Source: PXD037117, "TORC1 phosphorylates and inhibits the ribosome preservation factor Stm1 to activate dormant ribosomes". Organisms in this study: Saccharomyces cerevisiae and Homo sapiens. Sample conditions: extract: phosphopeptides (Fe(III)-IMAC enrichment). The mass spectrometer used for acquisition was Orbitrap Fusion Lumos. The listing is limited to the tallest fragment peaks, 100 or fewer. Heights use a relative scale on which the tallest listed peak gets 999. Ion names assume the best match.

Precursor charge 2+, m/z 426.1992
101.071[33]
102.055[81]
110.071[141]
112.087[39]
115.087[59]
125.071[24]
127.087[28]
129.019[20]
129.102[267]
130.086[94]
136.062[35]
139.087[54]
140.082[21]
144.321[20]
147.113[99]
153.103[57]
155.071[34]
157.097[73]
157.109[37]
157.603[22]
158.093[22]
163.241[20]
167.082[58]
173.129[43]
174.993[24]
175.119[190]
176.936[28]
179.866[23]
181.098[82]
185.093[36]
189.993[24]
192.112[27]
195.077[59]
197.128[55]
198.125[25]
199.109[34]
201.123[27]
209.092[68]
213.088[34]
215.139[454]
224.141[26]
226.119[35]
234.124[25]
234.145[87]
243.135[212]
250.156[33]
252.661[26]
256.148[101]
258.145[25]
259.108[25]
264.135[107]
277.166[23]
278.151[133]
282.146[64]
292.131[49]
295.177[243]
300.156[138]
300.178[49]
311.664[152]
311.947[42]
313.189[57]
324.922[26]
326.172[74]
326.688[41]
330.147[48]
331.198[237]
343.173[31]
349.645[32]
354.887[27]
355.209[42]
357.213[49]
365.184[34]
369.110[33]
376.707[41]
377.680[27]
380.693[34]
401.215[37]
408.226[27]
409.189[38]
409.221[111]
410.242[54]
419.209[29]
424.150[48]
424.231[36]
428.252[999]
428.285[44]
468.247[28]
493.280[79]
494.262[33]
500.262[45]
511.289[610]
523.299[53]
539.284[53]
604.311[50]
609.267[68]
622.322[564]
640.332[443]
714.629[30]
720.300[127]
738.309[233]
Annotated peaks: E immonium = 102.06; y1-H2O = 129.10; y1-NH3 = 130.09; y1 = 147.11; int(PS-CO) = 157.10; int(PS-H2O) = 167.08; int(PS) = 185.09; a2 = 215.14; y2 = 234.15; b2 = 243.14; y5-H3PO4++ = 256.15; int(PPS-H2O) = 264.14; int(PPS) = 282.15; y3-H2O = 313.19; b3-H3PO4 = 326.17; y3 = 331.20; y4-H2O = 410.24; b3 = 424.15; y4 = 428.25; y5-H3PO4 = 511.29; y5 = 609.27; y6-H3PO4 = 640.33; y6-H2O = 720.30; y6 = 738.31
Match: LET[Phospho]PPSK - 99%
Error: +0.1 ppm
Explained intensity: 53%
Order not fixed by the main ion series: none